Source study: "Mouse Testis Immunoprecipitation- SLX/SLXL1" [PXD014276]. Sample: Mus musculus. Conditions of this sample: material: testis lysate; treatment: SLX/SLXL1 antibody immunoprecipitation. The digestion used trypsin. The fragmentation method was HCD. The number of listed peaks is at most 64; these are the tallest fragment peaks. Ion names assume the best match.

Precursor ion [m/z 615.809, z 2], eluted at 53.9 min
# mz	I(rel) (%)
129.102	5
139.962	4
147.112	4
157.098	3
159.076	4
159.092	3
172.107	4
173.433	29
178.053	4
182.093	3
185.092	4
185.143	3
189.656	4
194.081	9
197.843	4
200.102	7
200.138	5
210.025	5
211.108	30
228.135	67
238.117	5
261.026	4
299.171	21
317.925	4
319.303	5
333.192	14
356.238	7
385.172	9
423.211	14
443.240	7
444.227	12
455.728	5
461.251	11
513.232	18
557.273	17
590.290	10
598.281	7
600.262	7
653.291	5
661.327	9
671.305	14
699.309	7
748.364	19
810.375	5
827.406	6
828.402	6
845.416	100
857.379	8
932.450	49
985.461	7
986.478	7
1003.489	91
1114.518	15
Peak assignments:
129.10  y1-H2O
147.11  y1
157.10  int. SP-CO
159.08  int. AS
159.09  W immonium
172.11  int. QA-CO
185.09  int. SP
200.10  int. QA
200.14  a2
211.11  b2-NH3
228.14  b2
299.17  b3
333.19  y2
385.17  int. PSAE
423.21  y7(2+)
443.24  y3-H2O
444.23  y3-NH3
461.25  y3
513.23  int. PSAEQ
557.27  y10-H2O(2+)
590.29  y4
661.33  y5
699.31  int. PSAEQW
748.36  y6
827.41  y7-H2O
828.40  y7-H2O+i
845.42  y7
932.45  y8
1003.49  y9
1114.52  y10-NH3
Suggested sequence: VQASPSAEQWK
Confidence: 99%
Mods: none; Formula: C54H83N15O18; Cleavages seen: 9 of 10; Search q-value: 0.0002; Source protein: Tudor domain-containing protein 1 (Tdrd1, Q99MV1); Taxon: Mus musculus; Residues whose order the peaks leave open: V1-Q2